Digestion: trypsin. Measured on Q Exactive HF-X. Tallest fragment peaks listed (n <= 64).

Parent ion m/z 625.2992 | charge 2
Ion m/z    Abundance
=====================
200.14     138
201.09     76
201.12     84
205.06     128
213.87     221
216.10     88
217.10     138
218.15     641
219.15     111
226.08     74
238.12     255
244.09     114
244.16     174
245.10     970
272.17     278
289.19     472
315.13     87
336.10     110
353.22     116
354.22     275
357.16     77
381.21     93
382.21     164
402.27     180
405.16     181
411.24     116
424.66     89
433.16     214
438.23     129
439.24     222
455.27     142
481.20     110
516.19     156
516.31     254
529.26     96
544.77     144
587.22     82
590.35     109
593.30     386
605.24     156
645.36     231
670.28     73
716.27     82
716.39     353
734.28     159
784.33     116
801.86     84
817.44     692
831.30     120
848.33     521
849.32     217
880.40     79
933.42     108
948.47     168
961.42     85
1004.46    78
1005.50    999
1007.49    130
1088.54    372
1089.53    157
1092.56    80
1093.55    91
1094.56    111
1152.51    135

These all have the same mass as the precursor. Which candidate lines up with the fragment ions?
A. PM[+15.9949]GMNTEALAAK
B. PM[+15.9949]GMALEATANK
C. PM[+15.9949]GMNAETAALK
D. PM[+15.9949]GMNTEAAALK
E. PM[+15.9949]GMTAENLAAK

Answer: E
Match counts for b and y ions: 10 for A, 5 for B, 7 for C, 7 for D and 15 for E.

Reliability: 0.90
Other possibilities: P[+15.9949]MGMTAENLAAK (0.10)
Assigned peaks, assuming the first: 200.14: y(2)-18, 201.12: y(2)-17, 217.10: a(2), 218.15: y(2), 226.08: internal EN-18, 238.12: b(3)-64, 244.09: internal EN, 245.10: b(2), 289.19: y(3), 315.13: internal AEN, 402.27: y(4), 405.16: a(4), 433.16: b(4), 516.19: b(5)-18, 516.31: y(5), 587.22: b(6)-18, 593.30: parent-64^2, 605.24: b(6), 645.36: y(6), 716.27: b(7)-18, 716.39: y(7), 734.28: b(7), 784.33: b(8)-64, 817.44: y(8), 831.30: b(8)-17, 848.33: b(8), 933.42: a(9), 948.47: y(9), 961.42: b(9), 1005.50: y(10), 1088.54: y(11)-64